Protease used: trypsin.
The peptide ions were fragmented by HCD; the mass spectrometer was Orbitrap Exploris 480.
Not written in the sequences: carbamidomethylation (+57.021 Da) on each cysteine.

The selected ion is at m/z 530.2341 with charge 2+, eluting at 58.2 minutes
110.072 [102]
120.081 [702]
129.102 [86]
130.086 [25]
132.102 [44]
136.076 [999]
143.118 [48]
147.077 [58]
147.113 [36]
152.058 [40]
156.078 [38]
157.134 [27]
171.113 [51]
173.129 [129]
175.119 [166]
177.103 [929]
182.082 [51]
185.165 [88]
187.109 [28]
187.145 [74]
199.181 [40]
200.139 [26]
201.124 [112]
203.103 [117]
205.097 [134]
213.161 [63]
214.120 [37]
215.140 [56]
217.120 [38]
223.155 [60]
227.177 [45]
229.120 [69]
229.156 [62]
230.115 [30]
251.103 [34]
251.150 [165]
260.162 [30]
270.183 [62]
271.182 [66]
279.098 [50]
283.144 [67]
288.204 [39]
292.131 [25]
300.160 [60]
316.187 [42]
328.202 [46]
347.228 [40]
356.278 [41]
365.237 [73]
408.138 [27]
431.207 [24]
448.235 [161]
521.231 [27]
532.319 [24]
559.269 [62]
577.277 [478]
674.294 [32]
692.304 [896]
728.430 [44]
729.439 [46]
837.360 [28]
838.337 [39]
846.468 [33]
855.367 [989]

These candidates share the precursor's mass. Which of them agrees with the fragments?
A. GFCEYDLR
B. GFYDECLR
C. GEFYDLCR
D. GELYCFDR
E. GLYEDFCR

B
Matches (b and y ions) = 4 for A, 7 for B, 2 for C, 2 for D and 2 for E.

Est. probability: 0.99
Assignments: immonium F 120.081, immonium Y 136.076, y1+ 175.119, a2+ 177.103, b2+ 205.097, internal YD-CO 251.103, internal YD 279.098, y2+ 288.204, internal YDE 408.138, y3-NH3+ 431.207, y3+ 448.235, p-H2O++ 521.231, y4-H2O+ 559.269, y4+ 577.277, y5-H2O+ 674.294, y5+ 692.304, y6-H2O+ 837.360, y6-NH3+ 838.337, y6+ 855.367